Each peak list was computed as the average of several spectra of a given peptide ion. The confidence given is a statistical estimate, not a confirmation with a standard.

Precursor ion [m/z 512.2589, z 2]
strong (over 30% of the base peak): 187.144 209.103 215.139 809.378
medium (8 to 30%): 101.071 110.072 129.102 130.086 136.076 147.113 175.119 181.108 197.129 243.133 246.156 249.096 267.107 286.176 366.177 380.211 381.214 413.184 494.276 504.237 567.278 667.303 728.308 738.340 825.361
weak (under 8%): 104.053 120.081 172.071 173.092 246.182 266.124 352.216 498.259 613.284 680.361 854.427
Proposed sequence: TLAAYEEAR
ID confidence: very strong
Alternative assignments: none
Modifications: none
Backbone bonds with an ion: 6 of 8
Matched peaks: 136.076 imm Y | 175.119 y1 | 187.144 a2 | 197.129 b2-H2O | 215.139 b2 | 246.156 y2 | 286.176 b3 | 504.237 y4 | 667.303 y5 | 738.340 y6 | 809.378 y7

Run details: The sample was sourced from Escherichia coli. Fragmentation technique: HCD.